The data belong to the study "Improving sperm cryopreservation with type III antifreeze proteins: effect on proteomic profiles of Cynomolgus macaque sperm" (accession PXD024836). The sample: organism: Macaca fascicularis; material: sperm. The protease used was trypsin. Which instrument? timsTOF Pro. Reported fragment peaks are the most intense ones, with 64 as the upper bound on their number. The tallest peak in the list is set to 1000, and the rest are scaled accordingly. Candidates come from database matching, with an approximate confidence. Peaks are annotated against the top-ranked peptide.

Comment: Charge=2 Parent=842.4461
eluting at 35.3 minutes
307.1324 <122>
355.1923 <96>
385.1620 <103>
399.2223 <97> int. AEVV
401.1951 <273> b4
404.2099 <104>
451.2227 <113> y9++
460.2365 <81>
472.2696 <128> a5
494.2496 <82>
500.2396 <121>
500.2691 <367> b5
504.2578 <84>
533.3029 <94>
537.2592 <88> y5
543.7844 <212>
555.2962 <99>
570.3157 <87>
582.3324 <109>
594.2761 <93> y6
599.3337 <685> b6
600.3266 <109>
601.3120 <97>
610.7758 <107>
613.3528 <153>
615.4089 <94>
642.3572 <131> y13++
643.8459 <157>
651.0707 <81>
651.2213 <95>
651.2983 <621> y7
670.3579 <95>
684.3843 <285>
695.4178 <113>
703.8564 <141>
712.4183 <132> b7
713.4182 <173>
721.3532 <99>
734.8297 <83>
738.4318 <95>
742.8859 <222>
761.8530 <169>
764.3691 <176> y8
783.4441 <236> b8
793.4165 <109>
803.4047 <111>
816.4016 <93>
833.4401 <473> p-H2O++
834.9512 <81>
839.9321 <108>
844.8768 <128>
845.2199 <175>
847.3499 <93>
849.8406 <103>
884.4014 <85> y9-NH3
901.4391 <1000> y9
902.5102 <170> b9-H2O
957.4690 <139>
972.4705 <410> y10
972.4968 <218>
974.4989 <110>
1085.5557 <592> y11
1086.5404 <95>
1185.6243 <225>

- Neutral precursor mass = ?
  By the relation M = (m/z − 1.00728) × 2, M is 1682.878 Da.

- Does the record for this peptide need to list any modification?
  No modifications to list.

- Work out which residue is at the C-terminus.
  Residue: arginine (R).

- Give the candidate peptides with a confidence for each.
  #1 VTAEVVLAHLGGSSTSR: 0.99

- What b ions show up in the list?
  b4, b5, b6, b7 and b8.

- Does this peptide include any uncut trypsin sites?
  None.

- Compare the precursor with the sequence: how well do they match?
  Taking 842.4549 as the calculated m/z, the error equals -10.4 ppm.

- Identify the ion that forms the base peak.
  The peak at m/z 901.4391 is y9: the last 9 residues (HLGGSSTSR), charge 1+.